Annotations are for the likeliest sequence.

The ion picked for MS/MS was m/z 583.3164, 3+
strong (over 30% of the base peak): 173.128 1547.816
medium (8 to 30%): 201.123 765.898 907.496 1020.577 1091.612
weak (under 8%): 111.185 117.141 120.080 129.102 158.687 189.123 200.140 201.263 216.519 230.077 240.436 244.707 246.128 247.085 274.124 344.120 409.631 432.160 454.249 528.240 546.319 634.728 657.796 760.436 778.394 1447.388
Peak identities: 760.436 y6, 907.496 y7 +F, 454.249 y7^2+, 1020.577 y8 +I, 1091.612 y9 +A, 546.319 y9^2+, 1547.816 y13, 201.123 b2 +SI, 765.898 y13-17^2+, 778.394 b14-18^2+, 173.128 a2, 230.077 int. ND, 344.120 int. NDN, 120.080 imm(F)
Sequence: SINDNIAIFTEVQKR, 90%
Mass error: +0.5 ppm | Share of listed intensity explained: 81% | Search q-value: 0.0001 | From protein: Cytoskeleton-associated protein 4 (CKAP4, Q07065) | Position in protein: 247-261 | Protein's organism: Homo sapiens | Neutral mass: 1746.927 Da

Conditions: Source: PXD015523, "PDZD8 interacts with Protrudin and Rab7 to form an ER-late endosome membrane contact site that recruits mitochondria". Taxon: Homo sapiens. The sample: strain: HCT116; material: cells; treatment: DSP crosslinking; extract: immunoprecipitation, on-bead tryptic digest. Proteins were cut into peptides with trypsin. Instrument for these spectra: Q Exactive Plus. Note that fragments of known charge are reported as if singly charged.